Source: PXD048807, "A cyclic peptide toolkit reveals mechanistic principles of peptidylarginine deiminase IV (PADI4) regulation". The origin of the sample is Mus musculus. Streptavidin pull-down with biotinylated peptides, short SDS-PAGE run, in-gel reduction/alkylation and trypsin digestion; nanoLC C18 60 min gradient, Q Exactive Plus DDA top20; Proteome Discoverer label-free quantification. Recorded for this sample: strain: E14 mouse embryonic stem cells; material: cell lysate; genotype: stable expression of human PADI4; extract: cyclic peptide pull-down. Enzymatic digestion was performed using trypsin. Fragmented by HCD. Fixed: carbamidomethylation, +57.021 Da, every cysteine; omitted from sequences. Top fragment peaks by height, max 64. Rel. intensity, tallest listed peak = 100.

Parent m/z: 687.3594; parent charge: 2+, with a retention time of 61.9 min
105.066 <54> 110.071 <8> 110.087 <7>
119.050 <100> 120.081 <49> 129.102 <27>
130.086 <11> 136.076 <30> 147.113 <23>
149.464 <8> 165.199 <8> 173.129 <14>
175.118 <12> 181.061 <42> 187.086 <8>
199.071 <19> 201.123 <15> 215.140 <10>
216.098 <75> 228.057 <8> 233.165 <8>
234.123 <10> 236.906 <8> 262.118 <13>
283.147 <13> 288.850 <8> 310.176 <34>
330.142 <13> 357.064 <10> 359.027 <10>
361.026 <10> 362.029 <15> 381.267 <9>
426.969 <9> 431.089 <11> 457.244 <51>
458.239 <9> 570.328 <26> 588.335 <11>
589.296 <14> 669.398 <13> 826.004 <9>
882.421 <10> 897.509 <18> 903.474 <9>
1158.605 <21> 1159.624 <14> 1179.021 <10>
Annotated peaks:
ion	m/z
y1	147.113
y2	310.176
y3	457.244
y4	570.328
y5	669.398
y7	897.509
b2	216.098
b3	330.142
y1-H2O	129.102
y1-NH3	130.086
b2-NH3	199.071
internal NF-CO	234.123
internal NF	262.118
immonium F	120.081
immonium Y	136.076
Peptide call: SQNFDLVIFYK
Estimated confidence: almost certain, 99%
Modified residues: none | Chemical formula: C66H96N14O18 | Precursor error: +1.1 ppm | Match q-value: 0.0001 | Protein match: DNA mismatch repair protein Msh6 (Msh6, P54276) | Location: 417-427 | Species: Mus musculus | Order not shown by the fragments: S1-Q2, D5-L6